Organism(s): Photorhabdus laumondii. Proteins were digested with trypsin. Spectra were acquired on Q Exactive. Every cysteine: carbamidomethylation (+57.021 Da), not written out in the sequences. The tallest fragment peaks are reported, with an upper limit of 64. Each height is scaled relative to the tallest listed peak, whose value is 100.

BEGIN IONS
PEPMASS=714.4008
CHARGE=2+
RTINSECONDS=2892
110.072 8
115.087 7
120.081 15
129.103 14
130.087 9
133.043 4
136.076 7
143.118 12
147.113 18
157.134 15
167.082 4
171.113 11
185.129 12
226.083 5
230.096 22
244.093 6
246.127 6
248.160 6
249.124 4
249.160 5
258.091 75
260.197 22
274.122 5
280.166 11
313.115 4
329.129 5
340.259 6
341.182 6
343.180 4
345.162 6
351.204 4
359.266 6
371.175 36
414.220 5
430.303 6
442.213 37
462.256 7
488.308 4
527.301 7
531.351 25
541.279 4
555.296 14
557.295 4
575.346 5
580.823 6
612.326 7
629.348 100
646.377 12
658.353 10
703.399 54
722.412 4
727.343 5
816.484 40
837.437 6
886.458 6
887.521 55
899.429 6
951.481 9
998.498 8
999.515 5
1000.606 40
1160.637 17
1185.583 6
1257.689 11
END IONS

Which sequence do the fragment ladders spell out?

The precursor at m/z 714.4008 with charge 2+ has a neutral mass of 1426.787 Da.

From the C-terminus, the y series, with water plus one proton (19.018) as its origin:
y1 147.113: +128.095 = K
y2 260.197: +113.084 = L/I
y3 359.266: +99.069 = V
y4 430.303: +71.037 = A
y5 531.351: +101.048 = T
y6 646.377: +115.026 = a gap consistent with D
y7 703.399: +57.022 = G
y8 816.484: +113.085 = L/I
y9 887.521: +71.037 = A
y10 1000.606: +113.085 = L/I
y11 1160.637: +160.031 = C(+57.02)
y12 1257.689: +97.052 = P
Intact peptide (MH+) less the final y ion: 170.11 = maybe A + V, or G + L/I; order not shown

The b ions, taken from the N-terminus, build up from a proton (1.007):
b2 171.113: +170.106 = maybe A + V, or G + L/I; order not shown
b 541.279: +370.166 = a gap that this step does not resolve
b 998.498: +457.219 = a gap that this step does not resolve

These singly charged ions give only part of the sequence: (170.106 Da)PCLALG(115.026 Da)TAVLK. Read L as L or I.

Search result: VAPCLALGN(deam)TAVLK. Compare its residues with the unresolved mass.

170.106 = VA (calculated 170.106)
115.026 = N(deam) (calculated 115.027)
Peptide mass: 1426.785 Da (calculated).

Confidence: 99%
Assignments: 129.103 y(1)-H2O+ | 130.087 y(1)-NH3+ | 133.043 imm(C(cam)) | 143.118 a(2)+ | 147.113 y(1)+ | 157.134 LA-CO internal | 171.113 b(2)+ | 185.129 LA internal | 230.096 PC-CO internal | 246.127 CL-CO internal | 258.091 PC internal | 260.197 y(2)+ | 274.122 CL internal | 329.129 APC internal | 345.162 CLA internal | 359.266 y(3)+ | 371.175 PCL internal | 430.303 y(4)+ | 442.213 APCL internal | 531.351 y(5)+ | 541.279 b(5)+ | 555.296 PCLAL internal | 580.823 y(11)++ | 612.326 PCLALG internal | 629.348 y(12)++ | 646.377 y(6)+ | 703.399 y(7)+ | 816.484 y(8)+ | 887.521 y(9)+ | 998.498 b(10)+ | 999.515 b(10)+ isotope | 1000.606 y(10)+ | 1160.637 y(11)+ | 1257.689 y(12)+